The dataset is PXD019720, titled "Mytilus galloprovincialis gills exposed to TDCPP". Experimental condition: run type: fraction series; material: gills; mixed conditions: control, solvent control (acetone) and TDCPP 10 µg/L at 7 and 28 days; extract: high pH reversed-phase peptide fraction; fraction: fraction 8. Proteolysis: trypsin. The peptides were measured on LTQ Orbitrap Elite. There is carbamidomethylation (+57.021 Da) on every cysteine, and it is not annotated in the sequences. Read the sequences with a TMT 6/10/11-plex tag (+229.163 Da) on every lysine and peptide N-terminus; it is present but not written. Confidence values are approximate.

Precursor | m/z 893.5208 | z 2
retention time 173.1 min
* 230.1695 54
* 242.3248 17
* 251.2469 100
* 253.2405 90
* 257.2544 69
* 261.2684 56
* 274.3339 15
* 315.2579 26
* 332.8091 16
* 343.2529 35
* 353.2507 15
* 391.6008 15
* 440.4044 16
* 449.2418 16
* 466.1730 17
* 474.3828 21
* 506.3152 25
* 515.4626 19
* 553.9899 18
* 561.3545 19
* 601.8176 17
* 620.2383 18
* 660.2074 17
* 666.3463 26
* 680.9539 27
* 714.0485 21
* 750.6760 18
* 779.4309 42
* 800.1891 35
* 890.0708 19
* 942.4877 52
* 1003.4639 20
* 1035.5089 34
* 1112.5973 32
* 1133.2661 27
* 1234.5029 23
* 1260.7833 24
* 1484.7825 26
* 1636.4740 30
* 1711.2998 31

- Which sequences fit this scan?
  1. LYCIYVAIGQK - 99%

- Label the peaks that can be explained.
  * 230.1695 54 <intact tag>
* 242.3248 17 <unassigned>
* 251.2469 100 <unassigned>
* 253.2405 90 <unassigned>
* 257.2544 69 <unassigned>
* 261.2684 56 <unassigned>
* 274.3339 15 <unassigned>
* 315.2579 26 <a1>
* 332.8091 16 <unassigned>
* 343.2529 35 <b1>
* 353.2507 15 <unassigned>
* 391.6008 15 <unassigned>
* 440.4044 16 <unassigned>
* 449.2418 16 <unassigned>
* 466.1730 17 <unassigned>
* 474.3828 21 <unassigned>
* 506.3152 25 <b2>
* 515.4626 19 <unassigned>
* 553.9899 18 <unassigned>
* 561.3545 19 <y3>
* 601.8176 17 <unassigned>
* 620.2383 18 <unassigned>
* 660.2074 17 <unassigned>
* 666.3463 26 <b3>
* 680.9539 27 <unassigned>
* 714.0485 21 <unassigned>
* 750.6760 18 <unassigned>
* 779.4309 42 <b4>
* 800.1891 35 <unassigned>
* 890.0708 19 <unassigned>
* 942.4877 52 <b5>
* 1003.4639 20 <unassigned>
* 1035.5089 34 <unassigned>
* 1112.5973 32 <b7>
* 1133.2661 27 <unassigned>
* 1234.5029 23 <unassigned>
* 1260.7833 24 <unassigned>
* 1484.7825 26 <unassigned>
* 1636.4740 30 <unassigned>
* 1711.2998 31 <unassigned>

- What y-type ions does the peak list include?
  y3.

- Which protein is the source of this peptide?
  ATP synthase subunit alpha (MGAL_10B056553, A0A8B6CRC1), residues 240 to 250.

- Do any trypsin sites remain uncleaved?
  Missed cleavages: none.

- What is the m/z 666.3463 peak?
  The peak at m/z 666.3463 is the ion b3, which here means the first 3 residues (LYC), charge 1+.